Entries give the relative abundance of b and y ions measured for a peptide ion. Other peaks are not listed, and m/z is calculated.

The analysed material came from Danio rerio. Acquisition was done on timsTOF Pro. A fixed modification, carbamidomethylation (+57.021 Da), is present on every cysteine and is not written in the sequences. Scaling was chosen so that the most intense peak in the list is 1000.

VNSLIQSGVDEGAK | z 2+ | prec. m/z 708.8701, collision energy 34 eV
214.119,178 b2;275.171,248 y3;301.151,802 b3;404.214,752 y4;
414.235,1000 b4;519.241,485 y5;527.319,901 b5;618.309,228 y6;
655.377,446 b6;675.331,396 y7;742.409,119 b7;762.363,376 y8;
799.431,376 b8;890.421,248 y9;898.499,515 b9;1003.505,277 y10;
1116.589,238 y11;1199.590,178 b12;1203.622,109 y12

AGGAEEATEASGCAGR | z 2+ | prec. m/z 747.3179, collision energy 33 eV
232.140,338 y2;257.124,535 b4;303.178,338 y3;386.167,732 b5;
463.208,676 y4;515.210,831 b6;520.230,310 y5;586.247,690 b7;
607.262,803 y6;678.299,859 y7;687.294,648 b8;807.341,535 y8;
816.337,366 b9;887.374,648 b10;908.389,1000 y9;974.406,408 b11;
979.426,831 y10;1031.428,127 b12;1108.469,338 y11;1237.511,774 y12

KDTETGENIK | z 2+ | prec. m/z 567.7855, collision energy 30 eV
260.197,148 y2;345.177,309 b3;374.240,1000 y3;474.219,605 b4;
503.282,259 y4;560.304,667 y5;575.267,469 b5;632.289,284 b6;
661.352,605 y6;761.331,543 b7;790.394,679 y7;875.374,778 b8;
891.442,605 y8;988.458,123 b9;1006.469,296 y9

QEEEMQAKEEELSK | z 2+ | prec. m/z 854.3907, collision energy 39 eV
234.145,345 y2;258.108,440 b2;347.229,369 y3;387.151,345 b3;
476.271,500 y4;516.194,262 b4;605.314,417 y5;647.234,1000 b5;
734.357,369 y6;775.293,107 b6;846.330,131 b7;862.452,238 y7;
933.489,393 y8;1061.547,262 y9;1192.588,167 y10

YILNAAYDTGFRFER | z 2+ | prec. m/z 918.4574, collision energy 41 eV
277.155,871 b2;304.162,482 y2;390.239,729 b3;451.230,294 y3;
504.282,1000 b4;575.319,906 b5;607.331,435 y4;646.356,647 b6;
754.399,518 y5;809.419,235 b7;811.421,153 y6;912.469,471 y7;
924.446,235 b8;1027.496,106 y8;1190.559,224 y9;1261.596,224 y10;
1332.633,412 y11;1385.685,106 b12

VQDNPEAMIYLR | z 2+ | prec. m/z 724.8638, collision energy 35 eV
228.134,136 b2;288.203,606 y2;343.161,924 b3;451.266,1000 y3;
457.204,561 b4;564.350,136 y4;695.391,758 y5;754.337,379 b7;
766.428,470 y6;895.471,470 y7;992.523,636 y8;1161.525,591 b10;
1221.593,212 y10

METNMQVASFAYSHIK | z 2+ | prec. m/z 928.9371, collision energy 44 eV
260.197,72 y2;261.090,299 b2;362.138,203 b3;397.256,321 y3;
476.181,137 b4;484.288,181 y4;607.221,336 b5;647.351,63 y5;
718.388,27 y6;735.280,127 b6;834.348,110 b7;865.457,312 y7;
905.386,50 b8;952.489,116 y8;992.418,60 b9;1023.526,1000 y9;
1122.594,81 y10;1139.486,28 b10;1210.523,62 b11;1250.653,62 y11;
1373.586,71 b12;1381.693,16 y12;1495.736,15 y13

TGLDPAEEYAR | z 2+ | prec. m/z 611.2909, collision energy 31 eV
246.156,500 y2;272.160,1000 b3;387.187,800 b4;409.219,456 y3;
538.262,489 y4;555.277,578 b6;667.305,511 y5;684.320,278 b7;
738.342,633 y6;813.362,478 b8;835.394,733 y7;950.421,333 y8;
1063.505,144 y9;1120.527,111 y10

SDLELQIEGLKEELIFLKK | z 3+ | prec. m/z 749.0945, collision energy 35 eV
203.066,187 b2;275.208,306 y2;316.150,726 b3;388.292,197 y3;
445.193,619 b4;510.310,174 y8(2+);535.360,132 y4;558.277,129 b5;
574.358,158 y9(2+);648.444,168 y5;659.411,248 y11(2+);686.336,197 b6;
723.932,152 y12(2+);742.878,32 b13(2+);761.528,106 y6;780.474,297 y13(2+);
799.420,116 b7;844.503,381 y14(2+);855.962,68 b15(2+);890.571,165 y7;
901.045,1000 y15(2+);928.462,142 b8;929.496,58 b16(2+);965.567,174 y16(2+);
985.484,77 b9;1019.614,119 y8;1022.109,426 y17(2+);1079.622,65 y18(2+);
1098.568,139 b10;1147.708,165 y9